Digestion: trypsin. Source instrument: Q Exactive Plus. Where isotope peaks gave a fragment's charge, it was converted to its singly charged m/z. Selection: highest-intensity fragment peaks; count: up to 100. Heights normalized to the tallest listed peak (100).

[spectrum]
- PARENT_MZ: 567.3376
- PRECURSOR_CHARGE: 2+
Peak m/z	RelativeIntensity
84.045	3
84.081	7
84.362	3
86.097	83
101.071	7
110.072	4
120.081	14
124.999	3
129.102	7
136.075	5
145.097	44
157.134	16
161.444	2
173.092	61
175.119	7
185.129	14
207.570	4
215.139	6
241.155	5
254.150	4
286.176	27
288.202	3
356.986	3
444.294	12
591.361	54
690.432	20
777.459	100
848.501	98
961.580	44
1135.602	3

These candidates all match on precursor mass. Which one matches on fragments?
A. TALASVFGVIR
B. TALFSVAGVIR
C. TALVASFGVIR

TALASVFGVIR (A). Number of matched b and y ions: 10 for A, 7 for B and 8 for C.

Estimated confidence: very high
Assigned peaks: 86.097: imm L/I; 120.081: imm F; 145.097: a2; 157.134: int(AL-CO); 173.092: b2; 175.119: y1; 185.129: int(AL); 286.176: b3; 288.202: y2; 444.294: y4; 591.361: y5; 690.432: y6; 777.459: y7; 848.501: y8; 961.580: y9